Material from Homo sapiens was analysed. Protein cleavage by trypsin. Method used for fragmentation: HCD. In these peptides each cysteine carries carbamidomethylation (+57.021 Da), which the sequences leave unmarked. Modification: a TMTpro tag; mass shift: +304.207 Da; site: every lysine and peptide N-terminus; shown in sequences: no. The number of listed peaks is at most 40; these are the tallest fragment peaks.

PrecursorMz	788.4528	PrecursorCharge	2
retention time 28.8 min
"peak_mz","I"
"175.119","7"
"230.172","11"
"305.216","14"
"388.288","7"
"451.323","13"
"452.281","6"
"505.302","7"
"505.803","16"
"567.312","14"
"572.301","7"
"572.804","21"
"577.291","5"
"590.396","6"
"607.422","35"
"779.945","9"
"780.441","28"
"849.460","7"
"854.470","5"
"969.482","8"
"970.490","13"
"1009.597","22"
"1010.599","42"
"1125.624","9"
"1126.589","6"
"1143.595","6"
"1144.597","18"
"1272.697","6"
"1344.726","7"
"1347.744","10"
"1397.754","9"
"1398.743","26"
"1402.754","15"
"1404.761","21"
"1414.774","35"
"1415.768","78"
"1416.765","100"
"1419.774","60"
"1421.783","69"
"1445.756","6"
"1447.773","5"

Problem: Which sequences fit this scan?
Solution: FDSSLDRK (very high, 99%)

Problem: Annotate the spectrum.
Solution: 607.422 is y2 | 1009.597 is y6 | 305.216 is tag ion | 567.312 is b2 | 451.323 is y1 | 779.945 is precursor-NH3²⁺ | 969.482 is b6 | 505.302 is y6²⁺ | 590.396 is y2-NH3 | 452.281 is b1 | 854.470 is b5

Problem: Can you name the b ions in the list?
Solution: b1, b2, b5 and b6.